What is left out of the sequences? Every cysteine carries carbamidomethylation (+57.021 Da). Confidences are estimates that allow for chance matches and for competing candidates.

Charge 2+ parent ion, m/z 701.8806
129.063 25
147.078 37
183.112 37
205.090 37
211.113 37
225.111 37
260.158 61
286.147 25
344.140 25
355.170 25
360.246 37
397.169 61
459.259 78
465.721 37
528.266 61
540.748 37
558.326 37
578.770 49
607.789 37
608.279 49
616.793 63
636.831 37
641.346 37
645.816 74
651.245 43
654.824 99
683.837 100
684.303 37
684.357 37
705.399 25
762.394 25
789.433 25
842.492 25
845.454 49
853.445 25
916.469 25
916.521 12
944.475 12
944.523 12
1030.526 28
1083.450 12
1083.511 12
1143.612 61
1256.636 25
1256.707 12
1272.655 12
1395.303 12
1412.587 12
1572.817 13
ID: EVDALLGFVQALQ
Probability: 99%
Runners-up: -
PTMs: none
Elemental formula: C64H103N15O20
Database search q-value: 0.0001
Order taken from the database: E1-D3, A4-L5, Q10-A11
Peak assignments: y1 147.078 | y2 260.158 | b3 344.140 | b4-H2O 397.169 | y4 459.259 | b5 528.266 | y5 558.326 | b6 641.346 | y6 705.399 | b8 845.454 | a9 916.521 | b9 944.523 | b11 1143.612 | b12 1256.707

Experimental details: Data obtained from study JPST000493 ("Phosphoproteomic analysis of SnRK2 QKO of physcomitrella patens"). Phosphopeptide analysis by LC-MS/MS on a TripleTOF 5600; identification with Mascot and label-free quantification with Skyline. The sample: organism: Physcomitrella patens. Proteins were digested with trypsin. The instrument was TripleTOF 5600.